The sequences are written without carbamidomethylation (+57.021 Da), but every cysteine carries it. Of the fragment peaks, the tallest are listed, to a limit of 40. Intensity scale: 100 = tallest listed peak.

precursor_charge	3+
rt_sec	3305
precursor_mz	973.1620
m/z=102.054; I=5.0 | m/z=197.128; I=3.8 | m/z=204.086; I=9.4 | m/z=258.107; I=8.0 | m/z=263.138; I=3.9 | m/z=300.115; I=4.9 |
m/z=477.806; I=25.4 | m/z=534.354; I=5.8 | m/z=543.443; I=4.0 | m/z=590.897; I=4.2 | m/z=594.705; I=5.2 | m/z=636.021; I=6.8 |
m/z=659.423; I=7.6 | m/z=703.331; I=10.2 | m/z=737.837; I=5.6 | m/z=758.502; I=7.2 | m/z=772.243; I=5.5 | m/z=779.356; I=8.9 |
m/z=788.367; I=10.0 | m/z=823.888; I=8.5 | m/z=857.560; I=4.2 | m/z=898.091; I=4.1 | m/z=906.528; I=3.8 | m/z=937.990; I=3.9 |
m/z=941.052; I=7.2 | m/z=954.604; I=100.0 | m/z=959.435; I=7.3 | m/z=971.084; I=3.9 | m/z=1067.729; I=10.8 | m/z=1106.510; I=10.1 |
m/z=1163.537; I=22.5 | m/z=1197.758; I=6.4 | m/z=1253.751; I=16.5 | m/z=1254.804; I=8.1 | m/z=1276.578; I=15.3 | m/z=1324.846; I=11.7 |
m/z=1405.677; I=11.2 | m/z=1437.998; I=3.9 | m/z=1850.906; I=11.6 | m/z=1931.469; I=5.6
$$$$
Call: (ac)-TFSHELSDFGLESTAGEIPVVAIRTAK, 0.90
Taxon: Homo sapiens
Neutral mass: 2916.464 Da
Peak assignments: 102.054: immonium E | 197.128: internal-PV | 263.138: a2+ | 477.806: y9++ | 534.354: y10++ | 659.423: y6+ | 703.331: b12++ | 737.837: b13-H2O++ | 758.502: y7+ | 788.367: b14-H2O++ | 857.560: y8+ | 906.528: y18++ | 954.604: y9+ | 1253.751: y12+ | 1276.578: b11+

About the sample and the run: The sample was obtained from Homo sapiens. For digestion, trypsin was used. The technique used to fragment the peptides was HCD.